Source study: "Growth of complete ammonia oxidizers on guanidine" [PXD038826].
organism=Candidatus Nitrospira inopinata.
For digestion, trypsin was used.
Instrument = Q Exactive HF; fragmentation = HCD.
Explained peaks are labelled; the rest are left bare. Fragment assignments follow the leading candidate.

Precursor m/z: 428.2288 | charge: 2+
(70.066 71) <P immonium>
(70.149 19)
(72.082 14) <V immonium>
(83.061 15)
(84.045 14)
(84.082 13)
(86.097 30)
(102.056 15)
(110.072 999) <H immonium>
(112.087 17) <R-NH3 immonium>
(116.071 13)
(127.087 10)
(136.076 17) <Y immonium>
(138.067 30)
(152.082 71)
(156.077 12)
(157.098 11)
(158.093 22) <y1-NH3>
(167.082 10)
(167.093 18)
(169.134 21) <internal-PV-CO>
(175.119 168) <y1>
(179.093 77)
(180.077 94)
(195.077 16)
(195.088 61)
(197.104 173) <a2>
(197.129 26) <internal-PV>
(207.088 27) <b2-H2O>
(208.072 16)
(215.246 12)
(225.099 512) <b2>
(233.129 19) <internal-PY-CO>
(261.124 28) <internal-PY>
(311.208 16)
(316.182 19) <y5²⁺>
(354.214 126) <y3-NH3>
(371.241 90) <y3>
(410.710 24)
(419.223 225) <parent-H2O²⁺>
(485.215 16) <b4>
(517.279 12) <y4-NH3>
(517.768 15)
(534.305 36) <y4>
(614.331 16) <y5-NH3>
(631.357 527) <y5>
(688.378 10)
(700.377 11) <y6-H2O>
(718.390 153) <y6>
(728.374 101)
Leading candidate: HSPYPVR (prob. 99%)
Elemental formula: C39H58N12O10
Calculated mass: 854.4399 Da
Precursor mass error: +3.7 ppm
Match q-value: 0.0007
Organism: Candidatus Nitrospira
Precursor neutral mass: 854.443 Da